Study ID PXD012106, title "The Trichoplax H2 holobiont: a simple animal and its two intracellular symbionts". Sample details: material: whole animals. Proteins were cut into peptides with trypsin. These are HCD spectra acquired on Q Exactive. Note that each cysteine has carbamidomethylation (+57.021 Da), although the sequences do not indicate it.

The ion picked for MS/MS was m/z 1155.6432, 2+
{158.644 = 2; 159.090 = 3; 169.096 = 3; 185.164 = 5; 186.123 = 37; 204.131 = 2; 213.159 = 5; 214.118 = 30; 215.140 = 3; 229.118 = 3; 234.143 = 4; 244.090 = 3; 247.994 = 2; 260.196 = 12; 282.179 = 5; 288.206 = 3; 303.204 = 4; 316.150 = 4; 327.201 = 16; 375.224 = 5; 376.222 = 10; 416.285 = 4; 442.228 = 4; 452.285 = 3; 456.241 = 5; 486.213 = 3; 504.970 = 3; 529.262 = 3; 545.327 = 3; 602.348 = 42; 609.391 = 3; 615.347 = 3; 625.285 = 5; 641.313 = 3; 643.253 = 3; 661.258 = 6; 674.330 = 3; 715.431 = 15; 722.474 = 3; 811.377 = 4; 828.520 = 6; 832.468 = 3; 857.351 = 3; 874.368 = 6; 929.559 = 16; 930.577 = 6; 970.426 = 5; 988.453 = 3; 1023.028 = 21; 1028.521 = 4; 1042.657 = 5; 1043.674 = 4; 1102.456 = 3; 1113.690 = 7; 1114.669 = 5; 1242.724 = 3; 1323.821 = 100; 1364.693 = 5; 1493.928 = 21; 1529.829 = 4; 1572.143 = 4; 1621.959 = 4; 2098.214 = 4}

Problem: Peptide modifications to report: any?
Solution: None to report.

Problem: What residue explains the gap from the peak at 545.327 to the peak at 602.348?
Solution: They sit 57.021 apart, and that matches glycine (G) (residue mass 57.021).

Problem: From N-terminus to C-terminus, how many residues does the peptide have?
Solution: 22 residues long.

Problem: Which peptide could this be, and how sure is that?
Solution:
1. NVIDSCQGLPLAITLIGGLDLK (confidence 99%)

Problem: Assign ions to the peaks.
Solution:
185.164: int. VI-CO
186.123: a2
213.159: int. VI
214.118: b2
215.140: int. IT
229.118: int. ID
260.196: y2
282.179: int. PLA
316.150: int. IDS
327.201: b3
375.224: y3
442.228: b4
529.262: b5
545.327: y5
602.348: y6
609.391: int. PLAITL
715.431: y7
828.520: y8
857.351: b8-NH3
874.368: b8
929.559: y9
970.426: b9-NH3
1042.657: y10
1113.690: y11
1323.821: y13
1364.693: b13-NH3
1493.928: y15

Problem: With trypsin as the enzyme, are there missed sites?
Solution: No.